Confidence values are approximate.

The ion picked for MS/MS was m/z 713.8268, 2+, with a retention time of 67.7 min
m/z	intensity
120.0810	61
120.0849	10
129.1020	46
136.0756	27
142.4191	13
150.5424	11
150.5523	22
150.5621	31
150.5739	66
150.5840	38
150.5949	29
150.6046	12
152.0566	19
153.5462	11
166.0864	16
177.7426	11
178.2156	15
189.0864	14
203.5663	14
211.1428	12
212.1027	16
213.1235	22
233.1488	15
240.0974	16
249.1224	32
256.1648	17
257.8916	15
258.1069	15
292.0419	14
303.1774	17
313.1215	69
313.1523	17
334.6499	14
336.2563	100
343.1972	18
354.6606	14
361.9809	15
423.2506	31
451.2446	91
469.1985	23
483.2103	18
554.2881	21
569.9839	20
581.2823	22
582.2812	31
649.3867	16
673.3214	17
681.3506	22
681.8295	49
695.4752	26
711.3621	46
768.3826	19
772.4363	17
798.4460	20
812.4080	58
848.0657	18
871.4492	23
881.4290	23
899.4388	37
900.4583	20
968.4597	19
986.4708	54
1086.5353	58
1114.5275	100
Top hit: RFFPYTSSQM[Oxidation]F (prob. 99%)
Modified residues: oxidation on M10
Molecular formula: C67H91N15O18S
Calculated mass: 1425.6387 Da
Error: +0.2 ppm
Matched intensity: 44%
Bond coverage: 7 of 10
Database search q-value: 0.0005
Precursor neutral mass: 1425.639 Da
Order not shown by the fragments: R1-F3, P4-Y5
Annotation: imm F = 120.0810, imm Y = 136.0756, y1 = 166.0864, y2-CH4SO = 249.1224, y2 = 313.1215, a3 = 423.2506, b3 = 451.2446, p-CH4SO++ = 681.8295, b5 = 711.3621, b6 = 812.4080, a7 = 871.4492, b7-H2O = 881.4290, b7 = 899.4388, b8-H2O = 968.4597, b8 = 986.4708, a9 = 1086.5353, b9 = 1114.5275

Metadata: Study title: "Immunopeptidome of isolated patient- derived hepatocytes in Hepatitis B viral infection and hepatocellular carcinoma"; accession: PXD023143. The sample was prepared from Homo sapiens. Sample conditions: extract: HLA-I bound peptides (immunoprecipitation). Take into account that no protease digestion was applied to these peptides. The instrument in this experiment was Orbitrap Fusion Lumos; ions were fragmented by HCD.